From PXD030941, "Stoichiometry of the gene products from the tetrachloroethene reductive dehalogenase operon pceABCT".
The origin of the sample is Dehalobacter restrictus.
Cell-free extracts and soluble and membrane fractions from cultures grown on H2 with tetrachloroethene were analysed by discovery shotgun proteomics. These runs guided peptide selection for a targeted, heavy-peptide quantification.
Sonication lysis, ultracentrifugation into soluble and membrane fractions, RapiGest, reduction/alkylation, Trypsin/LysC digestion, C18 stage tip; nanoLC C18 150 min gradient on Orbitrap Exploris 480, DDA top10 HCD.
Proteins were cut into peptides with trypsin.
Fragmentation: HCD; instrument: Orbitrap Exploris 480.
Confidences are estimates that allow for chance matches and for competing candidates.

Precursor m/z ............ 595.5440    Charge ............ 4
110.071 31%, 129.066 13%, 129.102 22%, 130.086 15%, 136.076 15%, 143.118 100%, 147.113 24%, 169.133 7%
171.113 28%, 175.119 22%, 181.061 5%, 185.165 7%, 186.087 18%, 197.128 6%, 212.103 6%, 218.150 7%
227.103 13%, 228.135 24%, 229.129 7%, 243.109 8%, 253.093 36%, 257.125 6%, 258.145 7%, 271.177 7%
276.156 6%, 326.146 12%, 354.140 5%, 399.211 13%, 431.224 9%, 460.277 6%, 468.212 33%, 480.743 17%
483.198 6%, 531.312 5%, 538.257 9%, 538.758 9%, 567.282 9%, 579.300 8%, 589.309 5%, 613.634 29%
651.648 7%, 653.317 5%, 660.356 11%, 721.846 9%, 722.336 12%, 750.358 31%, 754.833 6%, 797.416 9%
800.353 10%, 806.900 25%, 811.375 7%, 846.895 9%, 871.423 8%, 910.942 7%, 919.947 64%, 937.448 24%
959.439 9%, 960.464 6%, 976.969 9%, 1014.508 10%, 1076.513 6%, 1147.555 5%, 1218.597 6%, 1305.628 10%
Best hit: GLGAGANPEIGHSAAEESRDEIAK
Conf.: 99%
Could also be: none close
Precursor error: +0.3 ppm; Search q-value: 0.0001; Order taken from the database: G1-L2, A4-A6, E16-D20, E21-I22
Labelled peaks: 143.118: a2, 919.947: y17 2+, 110.071: immonium H, 750.358: y14 2+, 613.634: y17 3+, 171.113: b2, 806.900: y15 2+, 147.113: y1, 228.135: b3, 129.102: y1-H2O, 186.087: internal-AN, 130.086: y1-NH3, 129.066: internal-GA, 227.103: internal-PE, 1305.628: y12, 538.758: y21 4+, 976.969: y18 2+, 721.846: y13 2+, 871.423: y16 2+, 243.109: internal-GAN, 218.150: y2, 910.942: y17-H2O 2+, 651.648: y18 3+, 460.277: y4, 1218.597: y11, 1076.513: y9, 257.125: internal-GAGA, 212.103: internal-NP, 653.317: y12 2+, 1147.555: y10